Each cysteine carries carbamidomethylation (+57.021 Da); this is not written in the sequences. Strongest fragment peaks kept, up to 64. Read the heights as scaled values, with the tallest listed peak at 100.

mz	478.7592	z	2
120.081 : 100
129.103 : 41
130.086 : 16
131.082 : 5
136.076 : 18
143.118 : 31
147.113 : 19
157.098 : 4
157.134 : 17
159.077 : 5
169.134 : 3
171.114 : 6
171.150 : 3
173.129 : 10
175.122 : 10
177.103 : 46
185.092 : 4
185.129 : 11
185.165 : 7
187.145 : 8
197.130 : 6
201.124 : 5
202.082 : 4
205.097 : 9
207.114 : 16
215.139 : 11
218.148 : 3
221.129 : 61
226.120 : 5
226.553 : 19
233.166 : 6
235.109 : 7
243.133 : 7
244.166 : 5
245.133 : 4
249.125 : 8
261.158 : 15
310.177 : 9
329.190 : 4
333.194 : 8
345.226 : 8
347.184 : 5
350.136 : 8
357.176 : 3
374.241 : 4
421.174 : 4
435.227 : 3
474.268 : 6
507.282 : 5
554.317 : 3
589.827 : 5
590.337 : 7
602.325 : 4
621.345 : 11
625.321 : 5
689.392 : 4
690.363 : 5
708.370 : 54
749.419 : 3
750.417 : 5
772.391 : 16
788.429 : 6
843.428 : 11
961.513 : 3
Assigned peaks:
147.113,y1+
310.177,y2+
625.321,y5+
772.391,y6+
843.428,y7+
185.129,b2+
129.103,y1-H2O+
130.086,y1-NH3+
157.134,a2+
350.136,int. FSD
421.174,int. AFSD
120.081,F immonium
136.076,Y immonium
Peptide call: LAFSDIYK
Estimated probability: 99%
Molecular formula: C46H69N9O13
Error: +2.5 ppm
Explained intensity: 36%
Cleavages seen: 5 of 7
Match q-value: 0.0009
Neutral mass: 955.504 Da
Order not shown by the fragments: S4-I6

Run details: Taxonomy: Fervidobacterium pennivorans DSM 9078. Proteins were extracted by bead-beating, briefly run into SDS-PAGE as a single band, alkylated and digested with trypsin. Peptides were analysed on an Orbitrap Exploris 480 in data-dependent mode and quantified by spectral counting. Recorded for this sample: strain: DSM 9078; genome: CP003260. Protein digestion was performed with trypsin. Instrument = Orbitrap Exploris 480.